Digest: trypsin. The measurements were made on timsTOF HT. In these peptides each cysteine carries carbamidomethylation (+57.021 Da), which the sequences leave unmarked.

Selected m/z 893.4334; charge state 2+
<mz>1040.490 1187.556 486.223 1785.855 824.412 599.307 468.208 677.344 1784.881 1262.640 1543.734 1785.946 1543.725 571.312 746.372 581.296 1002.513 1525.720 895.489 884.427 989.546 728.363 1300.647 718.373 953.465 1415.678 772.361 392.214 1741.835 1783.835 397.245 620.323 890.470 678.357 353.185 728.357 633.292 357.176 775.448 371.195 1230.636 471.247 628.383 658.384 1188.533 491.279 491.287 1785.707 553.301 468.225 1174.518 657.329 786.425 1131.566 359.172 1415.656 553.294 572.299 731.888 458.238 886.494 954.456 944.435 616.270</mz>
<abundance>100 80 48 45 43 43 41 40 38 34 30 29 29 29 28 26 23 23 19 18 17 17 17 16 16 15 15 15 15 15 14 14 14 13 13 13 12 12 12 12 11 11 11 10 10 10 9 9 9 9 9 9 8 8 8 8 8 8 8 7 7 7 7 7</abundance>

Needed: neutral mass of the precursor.
1784.852 Da, i.e. (m/z − 1.00728) × 2.

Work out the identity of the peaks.
b3-H2O (353.185), internal LQD (357.176), b3 (371.195), y4 (392.214), b4-H2O (468.208), y9-H2O 2+ (468.225), b4 (486.223), y5 (491.279), a5 (571.312), b5-H2O (581.296), b5 (599.307), y6 (620.323), y7 (677.344), a6 (718.373), b6-H2O (728.363), b6 (746.372), y14 2+ (772.361), y8 (824.412), precursor-H2O 2+ (884.427), b8-H2O (944.435), y9 (953.465), y10 (1040.490), y11 (1187.556), y12 (1300.647), y13 (1415.678), y14-H2O (1525.720), y14 (1543.725), precursor (1785.855)

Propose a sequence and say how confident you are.
ELQDLFSEFGEVSSAK, 0.99

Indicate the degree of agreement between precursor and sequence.
Computed m/z 893.4307, giving +3.0 ppm error.

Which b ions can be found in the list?
b3, b4, b5 and b6.